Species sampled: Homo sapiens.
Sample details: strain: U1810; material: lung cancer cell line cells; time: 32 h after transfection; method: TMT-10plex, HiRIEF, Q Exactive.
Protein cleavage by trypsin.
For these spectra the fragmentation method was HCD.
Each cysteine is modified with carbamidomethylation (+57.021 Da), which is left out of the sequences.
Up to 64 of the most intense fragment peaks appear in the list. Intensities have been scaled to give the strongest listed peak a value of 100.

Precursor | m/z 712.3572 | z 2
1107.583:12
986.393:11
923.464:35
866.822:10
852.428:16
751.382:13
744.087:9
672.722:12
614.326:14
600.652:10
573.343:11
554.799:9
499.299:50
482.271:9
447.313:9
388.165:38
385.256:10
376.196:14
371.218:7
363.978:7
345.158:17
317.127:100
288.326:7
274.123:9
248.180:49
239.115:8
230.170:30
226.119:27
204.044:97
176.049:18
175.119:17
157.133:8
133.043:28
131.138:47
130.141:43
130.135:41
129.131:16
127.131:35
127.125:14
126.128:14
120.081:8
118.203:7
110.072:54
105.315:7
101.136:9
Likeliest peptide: [+43.0058]-CLALATHDNPLR
Probability correct: 99%
Chemical formula: C59H98N20O19S
Monoisotopic mass: 1422.7038 Da
Error: -2.8 ppm
Intensity explained: 52%
Backbone bonds with an ion: 10 of 11
Protein's organism: Homo sapiens
Neutral mass: 1422.700 Da
Annotation:
* 110.072 = Imm-H
* 133.043 = Imm-C(cam)
* 175.119 = y1+
* 176.049 = a1+
* 204.044 = b1+
* 239.115 = int TH
* 317.127 = b2+
* 376.196 = y6++
* 385.256 = y3+
* 388.165 = b3+
* 482.271 = y4-NH3+
* 499.299 = y4+
* 614.326 = y5+
* 751.382 = y6+
* 852.428 = y7+
* 923.464 = y8+
* 1107.583 = y10+